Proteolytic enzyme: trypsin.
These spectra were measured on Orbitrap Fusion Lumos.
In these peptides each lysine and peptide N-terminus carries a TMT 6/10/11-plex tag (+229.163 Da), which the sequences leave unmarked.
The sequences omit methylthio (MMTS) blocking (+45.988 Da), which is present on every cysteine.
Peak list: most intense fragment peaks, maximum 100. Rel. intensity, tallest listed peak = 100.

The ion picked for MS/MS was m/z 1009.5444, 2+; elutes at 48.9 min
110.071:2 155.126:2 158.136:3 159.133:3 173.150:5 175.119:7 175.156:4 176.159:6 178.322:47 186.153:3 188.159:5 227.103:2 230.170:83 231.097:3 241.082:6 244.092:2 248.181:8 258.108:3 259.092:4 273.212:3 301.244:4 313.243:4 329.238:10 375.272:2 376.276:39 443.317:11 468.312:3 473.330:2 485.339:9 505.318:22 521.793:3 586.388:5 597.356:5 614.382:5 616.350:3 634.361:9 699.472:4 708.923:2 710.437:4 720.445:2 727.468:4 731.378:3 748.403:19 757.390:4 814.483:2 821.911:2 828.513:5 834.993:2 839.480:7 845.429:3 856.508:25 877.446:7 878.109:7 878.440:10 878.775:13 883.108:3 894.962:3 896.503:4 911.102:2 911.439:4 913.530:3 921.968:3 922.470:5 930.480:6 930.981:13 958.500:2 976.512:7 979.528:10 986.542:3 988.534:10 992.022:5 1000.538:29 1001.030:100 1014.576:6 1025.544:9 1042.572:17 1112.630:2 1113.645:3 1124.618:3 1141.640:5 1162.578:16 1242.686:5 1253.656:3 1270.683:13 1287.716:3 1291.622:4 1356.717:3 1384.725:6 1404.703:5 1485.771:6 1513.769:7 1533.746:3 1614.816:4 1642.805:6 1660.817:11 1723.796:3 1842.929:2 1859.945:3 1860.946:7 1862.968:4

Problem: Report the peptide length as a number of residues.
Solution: Number of residues: 13.

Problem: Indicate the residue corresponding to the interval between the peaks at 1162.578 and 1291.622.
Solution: Observed difference: 129.044. Matching residue: glutamate (E). Residue mass: 129.043.

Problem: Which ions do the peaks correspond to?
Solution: 1001.030 -> precursor-NH3++, 230.170 -> tag ion, 376.276 -> y1, 1000.538 -> precursor-H2O++, 856.508 -> b5, 505.318 -> y2, 748.403 -> y4, 1042.572 -> b7, 1162.578 -> y8, 1270.683 -> b9, 329.238 -> b1, 485.339 -> b2, 634.361 -> y3, 1025.544 -> b7-NH3, 839.480 -> b5-NH3, 976.512 -> y6, 1513.769 -> b11, 877.446 -> y5, 1014.576 -> a7, 1384.725 -> b10, 1642.805 -> b12, 241.082 -> internal EQ[Deamidated]-H2O, 1485.771 -> a11, 614.382 -> b3, 1404.703 -> y10, 1242.686 -> a9, 586.388 -> a3, 828.513 -> a5, 597.356 -> b3-NH3, 1141.640 -> b8, 301.244 -> a1, 757.390 -> b11++, 259.092 -> internal EQ[Deamidated], 699.472 -> a4, 1614.816 -> a12, 710.437 -> b4-NH3, 896.503 -> b6-NH3, 727.468 -> b4, 1291.622 -> y9, 1533.746 -> y11, 231.097 -> internal EQ[Deamidated]-CO, 913.530 -> b6, 468.312 -> b2-NH3, 1124.618 -> b8-NH3, 616.350 -> y3-H2O, 1113.645 -> a8, 731.378 -> y4-NH3, 1253.656 -> b9-NH3, 845.429 -> y12++, 521.793 -> b7++, 244.092 -> internal EN, 821.911 -> b12++, 958.500 -> y6-H2O

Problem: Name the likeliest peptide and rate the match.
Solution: VRELEGEVENEQ[Deamidated]K
Match probability: 99%